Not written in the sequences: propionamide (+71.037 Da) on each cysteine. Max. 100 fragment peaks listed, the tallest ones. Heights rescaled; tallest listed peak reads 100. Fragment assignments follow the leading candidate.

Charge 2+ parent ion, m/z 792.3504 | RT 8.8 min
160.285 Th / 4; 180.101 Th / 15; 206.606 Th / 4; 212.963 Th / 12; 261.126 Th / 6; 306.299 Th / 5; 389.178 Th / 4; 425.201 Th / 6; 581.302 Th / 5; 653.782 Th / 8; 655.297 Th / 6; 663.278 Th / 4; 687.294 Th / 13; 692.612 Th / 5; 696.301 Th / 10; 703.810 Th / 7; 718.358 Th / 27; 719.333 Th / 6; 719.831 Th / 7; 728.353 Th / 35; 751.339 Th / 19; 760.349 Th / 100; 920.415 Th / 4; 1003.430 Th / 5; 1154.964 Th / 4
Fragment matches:
  425.201 y(3)+ +YDK
  581.302 y(4)+ +R
  718.358 y(5)+ +H
  920.415 y(7)+ +SD
  261.126 b(2)+ +IM(ox)
  389.178 b(3)+ +Q
  653.782 y(10)-NH3++
  760.349 prec-CH4SO++
Sequences that fit:
1. IM(ox)QQM(ox)SDHRYDK	0.99
PTMs: oxidation on M2 and oxidation on M5
Monoisotopic mass: 1582.6868 Da
Intensity explained: 50%
Bonds covered: 6 of 11
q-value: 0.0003
Protein match: N(G),N(G)-dimethylarginine dimethylaminohydrolase 1 (DDAH1, P56965)
Location: 200-211
Observed mass: 1582.686 Da
Residues the ladder does not order: I1-M2, Q4-M5, S6-D7, Y10-K12

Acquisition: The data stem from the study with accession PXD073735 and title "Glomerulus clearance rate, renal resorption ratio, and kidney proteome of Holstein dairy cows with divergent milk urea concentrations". Sample: Bos taurus. Experimental condition: strain: German Holstein; material: kidney cortex and medulla; medium: total mixed ration, 15% crude protein. Enzymatic digestion was performed using trypsin. MS/MS acquired on Q Exactive HF.